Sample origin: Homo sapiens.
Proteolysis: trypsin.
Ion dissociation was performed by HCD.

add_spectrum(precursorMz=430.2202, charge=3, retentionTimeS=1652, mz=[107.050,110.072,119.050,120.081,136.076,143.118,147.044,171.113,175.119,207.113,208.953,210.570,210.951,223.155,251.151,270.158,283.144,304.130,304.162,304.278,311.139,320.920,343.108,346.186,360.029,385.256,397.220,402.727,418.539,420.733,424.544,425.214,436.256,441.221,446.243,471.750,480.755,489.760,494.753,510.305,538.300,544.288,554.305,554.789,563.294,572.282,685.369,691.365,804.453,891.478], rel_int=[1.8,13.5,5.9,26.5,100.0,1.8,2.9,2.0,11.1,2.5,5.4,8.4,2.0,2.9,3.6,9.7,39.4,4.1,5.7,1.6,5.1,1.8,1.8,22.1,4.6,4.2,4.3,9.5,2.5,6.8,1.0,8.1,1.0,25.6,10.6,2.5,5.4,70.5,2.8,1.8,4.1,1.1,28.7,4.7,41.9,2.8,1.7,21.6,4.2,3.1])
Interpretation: YFSSLHIHER
Est. probability: 99%
Chemical formula: C59H85N17O16
Matched intensity: 83%
Cleavages seen: 9 of 9
Source protein: Zinc finger protein 20 (ZNF20, P17024)
Residues: 434-443
Order not shown by the fragments: none
Marked peaks:
* 175.119 = y_1
* 304.162 = y_2
* 441.221 = y_3
* 554.305 = y_4
* 691.365 = y_5
* 346.186 = y_5++
* 804.453 = y_6
* 402.727 = y_6++
* 891.478 = y_7
* 446.243 = y_7++
* 489.760 = y_8++
* 563.294 = y_9++
* 311.139 = b_2
* 480.755 = y_8-H2O++
* 283.144 = a_2
* 424.544 = precursor-NH3+++
* 223.155 = int(LH-CO)
* 251.151 = int(LH)
* 425.214 = int(SSLH)
* 110.072 = immonium H
* 120.081 = immonium F
* 136.076 = immonium Y